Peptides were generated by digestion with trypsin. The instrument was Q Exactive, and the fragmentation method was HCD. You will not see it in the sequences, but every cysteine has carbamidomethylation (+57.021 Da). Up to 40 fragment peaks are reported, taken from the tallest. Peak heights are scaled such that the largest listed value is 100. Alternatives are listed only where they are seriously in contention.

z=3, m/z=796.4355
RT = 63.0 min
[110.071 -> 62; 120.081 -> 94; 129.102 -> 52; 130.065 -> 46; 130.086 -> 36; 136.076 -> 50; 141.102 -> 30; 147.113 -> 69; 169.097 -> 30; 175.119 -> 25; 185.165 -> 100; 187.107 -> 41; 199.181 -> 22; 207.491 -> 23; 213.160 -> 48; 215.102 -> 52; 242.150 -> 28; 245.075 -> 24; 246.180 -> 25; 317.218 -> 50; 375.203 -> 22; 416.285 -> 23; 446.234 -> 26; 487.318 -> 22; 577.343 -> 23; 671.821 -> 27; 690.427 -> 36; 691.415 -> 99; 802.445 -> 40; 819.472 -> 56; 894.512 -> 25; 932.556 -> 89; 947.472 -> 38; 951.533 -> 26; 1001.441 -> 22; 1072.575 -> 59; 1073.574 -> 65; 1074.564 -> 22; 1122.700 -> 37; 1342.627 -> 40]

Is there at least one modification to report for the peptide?
Yes, oxidation on M11.

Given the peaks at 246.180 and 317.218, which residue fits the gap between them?
It works out to 71.038, which fits alanine (A) (residue mass 71.037).

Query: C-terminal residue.
The residue is lysine (K).

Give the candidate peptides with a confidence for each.
1. IVGLHGIGFGM(+15.99)DEILQGFAVAVK (secure)

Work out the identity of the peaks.
147.113: y1 | 246.180: y2 | 317.218: y3 | 416.285: y4 | 487.318: y5 | 691.415: y7 | 819.472: y8 | 932.556: y9 | 213.160: b2 | 577.343: b6 | 690.427: b7 | 894.512: b9 | 951.533: b10 | 1342.627: b13 | 671.821: b13^2 | 129.102: y1-H2O | 130.086: y1-NH3 | 802.445: y8-NH3 | 185.165: a2 | 242.150: int(LQ) | 245.075: int(DE) | 375.203: int(GIGF) | 446.234: int(LQGF) | 110.071: imm H | 120.081: imm F

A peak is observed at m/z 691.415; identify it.
You are looking at y7 at m/z 691.415, which corresponds to the last 7 residues (GFAVAVK), charge 1+.

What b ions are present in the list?
b2, b6, b7, b9, b10 and b13.